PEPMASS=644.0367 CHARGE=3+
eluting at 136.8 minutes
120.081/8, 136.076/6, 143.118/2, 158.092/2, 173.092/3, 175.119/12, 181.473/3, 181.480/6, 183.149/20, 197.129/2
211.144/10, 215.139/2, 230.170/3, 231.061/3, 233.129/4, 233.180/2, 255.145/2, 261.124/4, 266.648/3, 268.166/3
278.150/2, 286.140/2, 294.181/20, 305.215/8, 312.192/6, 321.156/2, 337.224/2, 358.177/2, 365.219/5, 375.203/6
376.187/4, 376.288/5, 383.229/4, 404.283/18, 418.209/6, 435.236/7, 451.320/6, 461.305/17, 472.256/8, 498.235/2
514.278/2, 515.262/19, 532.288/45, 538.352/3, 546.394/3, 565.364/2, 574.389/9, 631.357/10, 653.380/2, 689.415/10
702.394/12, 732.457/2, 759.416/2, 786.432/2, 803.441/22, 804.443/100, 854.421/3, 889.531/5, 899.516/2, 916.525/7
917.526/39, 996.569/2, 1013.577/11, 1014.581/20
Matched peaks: 175.12 is y1, 435.24 is y3, 532.29 is y4, 266.65 is y4 2+, 631.36 is y5, 702.39 is y6, 803.44 is y7, 916.53 is y8, 1013.58 is y9, 404.28 is b1, 461.31 is b2, 574.39 is b3, 689.42 is b4, 804.44 is b5, 917.53 is b6, 1014.58 is b7, 158.09 is y1-NH3, 321.16 is y2-NH3, 418.21 is y3-NH3, 514.28 is y4-H2O, 515.26 is y4-NH3, 786.43 is b5-H2O, 899.52 is b6-H2O, 996.57 is b7-H2O, 376.29 is a1, 546.39 is a3, 889.53 is a6, 173.09 is int. TA, 183.15 is int. LP-CO, 197.13 is int. VP, 211.14 is int. LP, 215.14 is int. LT, 231.06 is int. DD, 233.13 is int. PY-CO, 261.12 is int. PY, 268.17 is int. AVP, 286.14 is int. GLD, 294.18 is int. VPP, 312.19 is int. PLT, 358.18 is int. PPY, 365.22 is int. AVPP, 383.23 is int. PLTA, 136.08 is imm Y, 305.22 is intact tag
Suggested sequence: [+304.2071]-VGLDDLPLTAVPPYR [firm]
Precursor error: -0.7 ppm; Share of listed intensity explained: 88%; Bonds covered: 13 of 14; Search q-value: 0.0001; Observed mass: 1929.088 Da; Order not fixed by the main ion series: P13-Y14

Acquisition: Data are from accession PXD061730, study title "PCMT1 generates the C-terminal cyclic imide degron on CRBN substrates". Species listed for the study: Homo sapiens and Mus musculus. Enzyme used for proteolysis: trypsin. The measurements used Orbitrap Eclipse as the mass spectrometer and HCD for fragmentation.